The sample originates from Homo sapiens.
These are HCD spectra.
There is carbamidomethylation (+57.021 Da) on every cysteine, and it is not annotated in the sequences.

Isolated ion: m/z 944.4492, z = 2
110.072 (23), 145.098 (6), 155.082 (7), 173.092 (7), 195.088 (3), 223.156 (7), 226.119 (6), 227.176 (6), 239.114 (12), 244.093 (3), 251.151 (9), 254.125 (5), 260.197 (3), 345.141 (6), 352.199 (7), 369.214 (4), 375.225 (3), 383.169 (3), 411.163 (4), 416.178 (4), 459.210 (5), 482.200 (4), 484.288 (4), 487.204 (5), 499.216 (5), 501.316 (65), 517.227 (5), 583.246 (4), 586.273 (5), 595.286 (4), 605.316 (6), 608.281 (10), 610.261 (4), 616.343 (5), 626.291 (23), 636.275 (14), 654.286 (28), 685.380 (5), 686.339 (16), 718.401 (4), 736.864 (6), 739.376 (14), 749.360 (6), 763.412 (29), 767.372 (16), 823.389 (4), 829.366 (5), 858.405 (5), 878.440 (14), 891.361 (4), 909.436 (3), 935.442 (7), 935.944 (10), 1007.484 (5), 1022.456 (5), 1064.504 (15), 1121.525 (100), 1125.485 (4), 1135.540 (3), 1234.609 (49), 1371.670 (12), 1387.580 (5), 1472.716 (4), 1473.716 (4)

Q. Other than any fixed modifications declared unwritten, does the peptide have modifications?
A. None.

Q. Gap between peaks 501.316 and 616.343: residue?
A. Gap 115.027: aspartate (D), residue mass 115.027.

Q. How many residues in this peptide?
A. Residues: 18.

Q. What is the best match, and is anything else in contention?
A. ATAGDTHLGGEDFDNRLV 99%

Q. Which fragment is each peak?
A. y10 at 1121.525 | y4 at 501.316 | y11 at 1234.609 | y6 at 763.412 | b7 at 654.286 | Imm-H at 110.072 | a7 at 626.291 | b8 at 767.372 | y12^2 at 686.339 | y9 at 1064.504 | y7 at 878.440 | b7-18 at 636.275 | a8 at 739.376 | y12 at 1371.670 | internal TH at 239.114 | precursor-18^2 13C at 935.944 | internal HL at 251.151 | b2 at 173.092 | internal HL-28 at 223.156 | b2-18 at 155.082 | precursor-18^2 at 935.442 | internal THL at 352.199 | b3-18 at 226.119 | b8-18 at 749.360 | internal TAGD at 345.141 | y13^2 at 736.864 | a2 at 145.098 | y5 at 616.343 | b6 at 517.227 | b6-18 at 499.216 | b16^2 at 829.366 | b14 at 1387.580 | y8 at 1007.484 | y16^2 at 858.405 | b12 at 1125.485 | y13 13C at 1473.716 | y13 at 1472.716 | b5 at 416.178 | internal GDTH at 411.163 | y4-17 at 484.288 | internal AGD at 244.093

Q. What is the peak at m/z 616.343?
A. The ion y5 accounts for m/z 616.343: the last 5 residues (DNRLV), charge 1+.